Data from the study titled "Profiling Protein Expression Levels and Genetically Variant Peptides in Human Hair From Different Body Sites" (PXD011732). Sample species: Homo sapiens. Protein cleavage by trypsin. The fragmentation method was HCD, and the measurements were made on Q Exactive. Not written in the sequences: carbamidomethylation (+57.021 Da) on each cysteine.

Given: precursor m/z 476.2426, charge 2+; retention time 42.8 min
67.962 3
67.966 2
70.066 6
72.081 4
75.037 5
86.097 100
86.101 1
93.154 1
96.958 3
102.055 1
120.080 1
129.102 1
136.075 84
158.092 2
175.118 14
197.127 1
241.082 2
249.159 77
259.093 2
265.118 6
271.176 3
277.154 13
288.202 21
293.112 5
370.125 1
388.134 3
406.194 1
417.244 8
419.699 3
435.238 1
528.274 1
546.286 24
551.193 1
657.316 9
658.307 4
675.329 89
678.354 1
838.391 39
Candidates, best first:
* LYEEEIR (prob. 99%)
Molecular formula: C42H66N10O15
Theoretical neutral mass: 950.4709 Da
Precursor error: -0.3 ppm
Intensity explained: 94%
Bond coverage: 6 of 6
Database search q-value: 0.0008
Observed mass: 950.471 Da
Assigned peaks:
86.097: immonium L/I
102.055: immonium E
136.075: immonium Y
158.092: y1-NH3+
175.118: y1+
241.082: EE-H2O internal
249.159: a2+
259.093: EE internal
265.118: YE-CO internal
271.176: y2-NH3+
277.154: b2+
288.202: y2+
293.112: YE internal
370.125: EEE-H2O internal
388.134: EEE internal
406.194: b3+
417.244: y3+
419.699: y6++
528.274: y4-H2O+
546.286: y4+
551.193: YEEE internal
657.316: y5-H2O+
658.307: y5-NH3+
675.329: y5+
838.391: y6+